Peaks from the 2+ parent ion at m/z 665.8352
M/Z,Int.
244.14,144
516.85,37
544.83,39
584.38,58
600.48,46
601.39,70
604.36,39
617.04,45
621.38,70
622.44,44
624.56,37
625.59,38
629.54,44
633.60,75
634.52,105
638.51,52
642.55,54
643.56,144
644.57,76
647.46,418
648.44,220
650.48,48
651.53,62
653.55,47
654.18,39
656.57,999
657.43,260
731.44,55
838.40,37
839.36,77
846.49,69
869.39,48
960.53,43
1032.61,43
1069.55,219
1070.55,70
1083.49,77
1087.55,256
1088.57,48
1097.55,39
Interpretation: EIKNDFPQDPK
Confidence: 99%
Protein: Pyruvate, phosphate dikinase (ppdK, Q181Z4)
Location: 191-201
Precursor neutral mass: 1329.656 Da
Order not shown by the fragments: I2-K3, P7-D9, P10-K11
Annotation:
244.14	y2
584.38	y5
731.44	y6
846.49	y7
960.53	y8
601.39	y10^2
600.48	b5
1087.55	b9
1069.55	b9-18
656.57	parent-18^2

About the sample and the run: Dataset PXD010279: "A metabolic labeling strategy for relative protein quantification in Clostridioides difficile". The biological material was derived from Clostridioides difficile 630. Conditions of this sample: strain: 630Δerm; material: cells; extract: cytosolic protein fraction; medium: brain heart infusion (BHI) complex medium; time: early stationary phase; internal standard: 15N-labelled cells grown on 15N-CDCM. Digestion: trypsin. Spectra from LTQ Orbitrap Velos, fragmentation method CID. Fragment tolerance: 0.5 m/z.